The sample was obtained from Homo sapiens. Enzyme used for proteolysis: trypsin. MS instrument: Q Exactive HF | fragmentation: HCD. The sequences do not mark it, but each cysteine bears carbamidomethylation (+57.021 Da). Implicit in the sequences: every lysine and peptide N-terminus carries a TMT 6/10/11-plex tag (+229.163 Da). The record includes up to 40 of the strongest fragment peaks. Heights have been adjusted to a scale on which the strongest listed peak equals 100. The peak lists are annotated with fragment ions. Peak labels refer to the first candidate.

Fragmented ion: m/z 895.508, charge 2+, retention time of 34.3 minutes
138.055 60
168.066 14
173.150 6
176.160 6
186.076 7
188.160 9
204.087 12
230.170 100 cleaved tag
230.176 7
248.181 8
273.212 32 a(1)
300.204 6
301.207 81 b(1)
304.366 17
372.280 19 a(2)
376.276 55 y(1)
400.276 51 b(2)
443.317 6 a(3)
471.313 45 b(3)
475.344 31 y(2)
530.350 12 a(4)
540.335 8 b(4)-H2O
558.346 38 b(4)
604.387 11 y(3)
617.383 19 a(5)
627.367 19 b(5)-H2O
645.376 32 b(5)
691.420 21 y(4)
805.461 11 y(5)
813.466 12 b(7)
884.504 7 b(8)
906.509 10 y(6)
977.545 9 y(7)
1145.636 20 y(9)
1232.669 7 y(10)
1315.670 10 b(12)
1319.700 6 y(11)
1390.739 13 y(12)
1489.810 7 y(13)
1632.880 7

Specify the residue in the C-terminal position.
The residue is lysine (K).

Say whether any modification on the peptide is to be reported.
No modifications to list.

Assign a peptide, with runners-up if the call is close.
AVASSPAATNSEVK, 99%